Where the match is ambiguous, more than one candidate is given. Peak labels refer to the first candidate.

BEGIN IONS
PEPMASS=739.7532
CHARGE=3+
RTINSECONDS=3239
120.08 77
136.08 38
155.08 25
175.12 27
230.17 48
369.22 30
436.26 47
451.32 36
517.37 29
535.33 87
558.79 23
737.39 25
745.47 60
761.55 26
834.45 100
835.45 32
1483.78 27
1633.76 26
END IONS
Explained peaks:
imm(F): 120.08
internal PG: 155.08
y1: 175.12
b1: 436.26
b2: 535.33
y6: 737.39
b4: 745.47
y7: 834.45
Matches:
* [+304.2071]-MVPIIPGGNSIPLTFSNR (confidence 90%)
Chemical formula: C94[13C]7H166N24[15N]2O27S
Theoretical neutral mass: 2216.2312 Da
Share of listed intensity explained: 59%
Bond coverage: 6 of 17
Neutral mass: 2216.238 Da
Order not shown by the fragments: P3-I4, I5-I11, L13-N17

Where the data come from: The sample derives from Mus musculus. Sample details: material: medial prefrontal cortex. The enzyme used for digestion was trypsin. Measured on Orbitrap Fusion Lumos.